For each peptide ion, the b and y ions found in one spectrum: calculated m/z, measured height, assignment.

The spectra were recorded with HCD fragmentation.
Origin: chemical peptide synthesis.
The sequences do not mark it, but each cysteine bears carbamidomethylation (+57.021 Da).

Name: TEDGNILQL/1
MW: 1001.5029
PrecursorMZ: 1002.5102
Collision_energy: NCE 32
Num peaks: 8
231.098 420 b2
260.160 170 y2
346.124 220 b3
403.146 140 b4
517.189 769 b5
630.273 999 b6
743.357 120 b7
871.416 50 b8

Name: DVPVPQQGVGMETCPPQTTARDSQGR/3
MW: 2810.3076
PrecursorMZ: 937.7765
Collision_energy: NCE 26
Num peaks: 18
215.103 148 b2
312.155 592 b3
411.224 74 b4
447.231 148 y4
657.331 222 y12 2+
737.347 74 y13 2+
764.394 37 b7
787.871 148 y14 2+
852.392 148 y15 2+
917.912 74 y16 2+
946.423 666 y17 2+
995.957 37 y18 2+
1024.468 333 y19 2+
1088.497 296 y20 2+
1152.526 74 y21 2+
1201.053 999 y22 2+
1250.587 74 y23 2+
1299.113 111 y24 2+

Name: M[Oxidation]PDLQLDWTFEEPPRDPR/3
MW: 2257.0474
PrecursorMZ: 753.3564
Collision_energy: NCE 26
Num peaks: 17
175.119 20 y1
245.095 30 b2
272.172 999 y2
360.122 20 b3
369.206 20 y6 2+
473.206 50 b4
601.265 30 b5
622.307 20 y10 2+
714.349 20 b6
715.347 30 y11 2+
772.860 30 y12 2+
829.402 50 y13 2+
893.431 40 y14 2+
949.973 20 y15 2+
993.949 340 b16 2+
1007.487 30 y16 2+
1056.013 10 y17 2+

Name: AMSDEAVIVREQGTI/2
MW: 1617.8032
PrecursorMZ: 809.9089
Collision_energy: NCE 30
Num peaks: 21
132.102 20 y1
203.085 190 b2
233.150 70 y2
290.117 70 b3
290.171 20 y3
405.144 90 b4
534.186 110 b5
605.224 160 b6
703.373 410 y6
704.292 120 b7
802.442 549 y7
817.376 50 b8
915.526 999 y8
1014.594 509 y9
1072.546 30 b10
1085.631 380 y10
1201.588 50 b11
1214.674 130 y11
1329.701 150 y12
1386.668 30 b13
1416.733 220 y13

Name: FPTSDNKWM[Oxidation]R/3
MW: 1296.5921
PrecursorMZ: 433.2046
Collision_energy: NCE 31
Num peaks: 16
175.119 330 y1
245.128 180 b2
318.668 30 y4 2+
322.154 240 y2
375.689 509 y5 2+
433.203 190 y6 2+
476.719 559 y7 2+
508.234 749 y3
527.243 999 y8 2+
548.235 90 b5
575.769 480 y9 2+
636.329 220 y4
750.372 170 y5
865.398 110 y6
952.431 220 y7
1053.478 150 y8

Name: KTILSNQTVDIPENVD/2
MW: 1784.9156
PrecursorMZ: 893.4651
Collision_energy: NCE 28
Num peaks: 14
233.113 60 y2
347.156 90 y3
456.318 60 b4
543.350 40 b5
550.801 40 b10 2+
573.251 999 y5
686.336 50 y6
785.452 30 b7
826.946 180 b15 2+
886.499 50 b8
985.568 120 b9
1100.595 240 b10
1213.679 789 b11
1439.774 30 b13

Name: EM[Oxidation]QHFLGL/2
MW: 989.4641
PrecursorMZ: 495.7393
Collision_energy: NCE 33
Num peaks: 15
132.102 829 y1
189.123 999 y2
271.605 30 b4 2+
277.085 50 b2
302.207 50 y3
345.139 70 b5 2+
401.681 10 b6 2+
405.144 30 b3
430.192 10 b7 2+
542.203 390 b4
586.335 50 y5
689.271 350 b5
714.393 30 y6
802.355 120 b6
859.377 110 b7

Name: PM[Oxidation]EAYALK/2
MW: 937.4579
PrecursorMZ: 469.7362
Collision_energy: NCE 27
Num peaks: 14
147.113 999 y1
245.095 659 b2
260.197 340 y2
331.234 150 y3
374.138 380 b3
421.210 90 y7 2+
445.175 410 b4
494.297 130 y4
565.334 250 y5
608.238 280 b5
679.276 699 b6
694.377 979 y6
792.360 160 b7
841.412 739 y7

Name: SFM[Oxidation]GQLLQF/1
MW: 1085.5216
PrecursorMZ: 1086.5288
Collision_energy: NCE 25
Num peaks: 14
235.108 20 b2
294.145 100 y2
382.143 90 b3
407.229 30 y3
439.165 50 b4
520.313 60 y4
567.223 500 b5
648.372 50 y5
680.307 999 b6
705.393 60 y6
793.391 799 b7
852.428 100 y7
921.450 470 b8
999.497 10 y8

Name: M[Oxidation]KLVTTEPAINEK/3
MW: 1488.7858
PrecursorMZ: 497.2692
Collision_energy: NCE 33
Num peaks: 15
147.113 100 y1
295.173 20 b5 2+
336.190 769 y6 2+
345.696 10 b6 2+
389.222 90 b3
390.198 260 y3
488.290 120 b4
503.282 250 y4
574.320 300 y5
589.338 80 b5
671.372 999 y6
690.385 130 b6
800.415 30 y7
819.428 60 b7
901.463 20 y8

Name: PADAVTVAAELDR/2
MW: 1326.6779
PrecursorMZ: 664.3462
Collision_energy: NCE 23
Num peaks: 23
169.097 180 b2
175.119 110 y1
284.124 350 b3
290.146 40 y2
355.161 649 b4
403.230 50 y3
454.230 659 b5
532.273 100 y4
555.277 180 b6
603.310 250 y5
654.346 110 b7
674.347 579 y6
725.383 80 b8
773.415 290 y7
796.420 30 b9
874.463 999 y8
925.463 20 b10
973.531 280 y9
1038.547 10 b11
1044.568 90 y10
1153.573 10 b12
1159.595 220 y11
1230.632 80 y12

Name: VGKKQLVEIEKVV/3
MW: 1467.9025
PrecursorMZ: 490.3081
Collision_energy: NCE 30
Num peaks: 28
118.086 490 y1
157.097 150 b2
217.155 210 y2
285.192 60 b3
294.192 70 y5 2+
327.719 300 b6 2+
345.250 290 y3
377.253 659 b7 2+
408.247 70 y7 2+
413.287 70 b4
441.774 310 b8 2+
474.292 390 y4
498.316 170 b9 2+
541.346 190 b5
562.837 310 b10 2+
587.376 360 y5
592.866 80 y10 2+
626.885 699 b11 2+
654.430 999 b6
656.914 120 y11 2+
676.419 440 b12 2+
685.424 679 y12 2+
716.419 609 y6
753.498 210 b7
815.487 90 y7
882.541 100 b8
995.625 90 b9
1124.667 190 b10

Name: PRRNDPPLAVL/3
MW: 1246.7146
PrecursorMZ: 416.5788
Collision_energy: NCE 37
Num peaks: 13
132.102 380 y1
231.170 50 y2
254.161 30 b2
262.656 30 b4 2+
320.170 999 b5 2+
368.696 160 b6 2+
410.262 120 b3
417.222 90 b7 2+
473.764 200 b8 2+
509.283 200 b9 2+
524.305 40 b4
639.332 719 b5
1017.559 10 b9